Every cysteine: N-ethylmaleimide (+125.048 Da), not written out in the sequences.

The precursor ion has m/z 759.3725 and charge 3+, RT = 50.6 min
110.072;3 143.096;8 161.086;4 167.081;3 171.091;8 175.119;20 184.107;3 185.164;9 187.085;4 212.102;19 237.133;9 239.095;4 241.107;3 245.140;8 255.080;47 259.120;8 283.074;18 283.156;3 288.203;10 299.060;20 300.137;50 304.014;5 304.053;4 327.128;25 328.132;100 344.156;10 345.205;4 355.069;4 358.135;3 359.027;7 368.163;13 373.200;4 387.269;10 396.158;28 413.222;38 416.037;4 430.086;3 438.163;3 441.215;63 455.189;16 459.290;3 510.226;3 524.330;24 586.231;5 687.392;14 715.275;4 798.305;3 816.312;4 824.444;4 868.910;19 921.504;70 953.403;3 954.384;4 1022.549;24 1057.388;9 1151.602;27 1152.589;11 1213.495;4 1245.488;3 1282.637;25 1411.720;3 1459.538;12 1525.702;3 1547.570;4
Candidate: CVIVPNDQMETPHYHVLR
Est. probability: 0.99
Close rivals: none close
Modifications: only the fixed ones; Calculated monoisotopic mass: 2275.0878 Da; Backbone bonds with an ion: 14 of 17; Measured neutral mass: 2275.096 Da; Stretches of unproven order: C1-V2, P5-N6, D7-Q8
Annotated peaks:
- 328.132: b2
- 921.504: y7
- 441.215: b3
- 300.137: a2
- 413.222: a3
- 1151.602: y9
- 327.128: internal PND
- 1282.637: y10
- 1022.549: y8
- 524.330: y4
- 175.119: y1
- 868.910: y14 2+
- 212.102: internal PN
- 455.189: internal PNDQ
- 687.392: y5
- 387.269: y3
- 288.203: y2
- 237.133: internal HV
- 586.231: internal PNDQM
- 715.275: internal PNDQME
- 824.444: y6
- 358.135: internal NDQ
- 1525.702: y12
- 110.072: imm. H
- 184.107: internal PN-CO

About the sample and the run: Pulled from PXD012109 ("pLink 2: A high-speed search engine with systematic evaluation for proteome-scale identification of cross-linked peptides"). Origin (species): Escherichia coli. E. coli BL21 grown in unlabeled or 15N M9, cells mixed 1:1; periplasmic proteins released by osmotic shock with NEM, TCA precipitated, trypsin digested, fractionated; nano LC-MS/MS on Q Exactive HF. The peptides result from digestion with trypsin. The experiment used HCD for fragmentation.